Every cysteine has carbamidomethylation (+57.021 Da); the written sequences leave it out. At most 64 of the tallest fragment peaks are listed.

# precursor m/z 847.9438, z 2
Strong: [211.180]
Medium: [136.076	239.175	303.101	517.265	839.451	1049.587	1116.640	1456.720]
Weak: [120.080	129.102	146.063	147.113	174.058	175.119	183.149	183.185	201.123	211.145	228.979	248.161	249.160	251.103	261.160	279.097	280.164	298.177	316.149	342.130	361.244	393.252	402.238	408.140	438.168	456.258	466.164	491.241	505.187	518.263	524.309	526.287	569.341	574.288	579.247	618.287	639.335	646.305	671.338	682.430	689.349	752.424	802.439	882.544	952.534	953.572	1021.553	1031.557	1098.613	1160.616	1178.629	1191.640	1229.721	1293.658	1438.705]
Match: (ac)-MEYIYASLLLHTAK
Conf.: firm
Alternative assignments: none found
Modifications: acetylation on the N-terminus
Elemental formula: C79H123N17O22S
Precursor mass error: -1.1 ppm
Intensity explained: 22%
Bonds covered: 10 of 13
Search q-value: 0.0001
Measured neutral mass: 1693.873 Da
Stretches of unproven order: S7-L8, H11-A13
Explained peaks:
mz,ion
129.102,y1-H2O
136.076,Imm-Y
146.063,a1
147.113,y1
174.058,b1
201.123,y2-NH3
303.101,b2
438.168,a3
456.258,y4
466.164,b3
569.341,y5
579.247,b4
682.430,y6
882.544,y8
953.572,y9
1116.640,y10
1229.721,y11

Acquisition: The sample: organism: Metallosphaera javensis; material: whole cells; treatment: none (host monoculture). Cleavage enzyme: trypsin. Instrument = Orbitrap Exploris 480; fragmentation = HCD.